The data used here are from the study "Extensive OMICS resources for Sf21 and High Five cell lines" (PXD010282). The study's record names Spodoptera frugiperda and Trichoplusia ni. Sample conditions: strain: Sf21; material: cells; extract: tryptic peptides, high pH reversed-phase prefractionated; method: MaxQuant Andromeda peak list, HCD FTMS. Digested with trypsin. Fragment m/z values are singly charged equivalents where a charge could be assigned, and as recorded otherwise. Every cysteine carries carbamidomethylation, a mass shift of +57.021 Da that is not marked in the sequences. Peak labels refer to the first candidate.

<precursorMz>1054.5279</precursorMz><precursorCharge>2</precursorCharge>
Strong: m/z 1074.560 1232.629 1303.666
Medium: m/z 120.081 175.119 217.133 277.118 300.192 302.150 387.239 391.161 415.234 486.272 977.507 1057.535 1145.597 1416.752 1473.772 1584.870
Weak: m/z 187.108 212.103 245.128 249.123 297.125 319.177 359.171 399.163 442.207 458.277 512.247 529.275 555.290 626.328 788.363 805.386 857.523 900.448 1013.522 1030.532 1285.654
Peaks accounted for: {"y10": 1074.560, "y13": 1303.666, "y12": 1232.629, "y11": 1145.597, "internal-PFG": 302.150, "y15": 1473.772, "y10-17": 1057.535, "Imm-F": 120.081, "b3": 391.161, "b2": 277.118, "internal-PF-28": 217.133, "y1": 175.119, "internal-PFGL": 415.234, "y14": 1416.752, "internal-PFGLA": 486.272, "y9": 977.507, "internal-PF": 245.128, "b7-17": 788.363, "b7": 805.386, "a2": 249.123, "internal-NPF": 359.171, "y13-18": 1285.654, "y10-17^2": 529.275, "internal-NP": 212.103}
Ranked matches:
1) FENPFGLASAPPTTSTAMIR - 0.99
Elemental formula: C94H146N24O29S
Theoretical neutral mass: 2107.0408 Da
Error: +0.2 ppm
Matched intensity: 83%
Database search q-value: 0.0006